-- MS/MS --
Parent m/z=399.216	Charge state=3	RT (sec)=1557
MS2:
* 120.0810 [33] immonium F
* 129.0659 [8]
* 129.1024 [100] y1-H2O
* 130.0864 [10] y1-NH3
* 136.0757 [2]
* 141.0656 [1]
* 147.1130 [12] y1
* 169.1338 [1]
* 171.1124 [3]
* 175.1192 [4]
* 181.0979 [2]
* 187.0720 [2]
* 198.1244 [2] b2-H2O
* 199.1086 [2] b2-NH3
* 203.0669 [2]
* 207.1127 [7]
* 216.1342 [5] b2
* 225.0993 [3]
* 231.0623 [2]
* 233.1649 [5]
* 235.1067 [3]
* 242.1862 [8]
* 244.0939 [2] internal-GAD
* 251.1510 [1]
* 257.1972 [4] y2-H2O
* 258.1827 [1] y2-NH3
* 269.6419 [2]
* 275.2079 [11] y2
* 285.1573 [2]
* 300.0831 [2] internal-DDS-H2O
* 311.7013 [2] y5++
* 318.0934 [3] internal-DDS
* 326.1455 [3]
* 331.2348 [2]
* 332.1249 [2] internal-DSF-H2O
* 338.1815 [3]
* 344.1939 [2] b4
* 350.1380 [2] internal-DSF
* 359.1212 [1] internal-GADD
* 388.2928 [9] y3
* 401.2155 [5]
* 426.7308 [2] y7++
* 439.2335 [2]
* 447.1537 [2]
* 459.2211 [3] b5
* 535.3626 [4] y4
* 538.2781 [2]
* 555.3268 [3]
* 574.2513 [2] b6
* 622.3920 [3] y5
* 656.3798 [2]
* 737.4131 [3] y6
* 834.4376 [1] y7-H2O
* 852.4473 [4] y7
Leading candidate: SKGADDSFLKK (0.99)
PTMs: none | Formula: C52H86N14O18 | Calculated monoisotopic mass: 1194.6245 Da | Matched intensity: 74% | Backbone bonds with an ion: 8 of 10 | Source protein: OmpA family protein (TDE_2028, Q73L37) | Species: Treponema denticola | Precursor neutral mass: 1194.626 Da | Order not shown by the fragments: S1-K2, G3-A4

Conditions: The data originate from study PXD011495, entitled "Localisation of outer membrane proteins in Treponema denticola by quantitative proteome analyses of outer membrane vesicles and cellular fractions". Organism: Treponema denticola ATCC 35405. The sample: strain: ATCC 35405. Enzymatic digestion was performed using trypsin. Fragmentation by HCD; spectra measured on Q Exactive.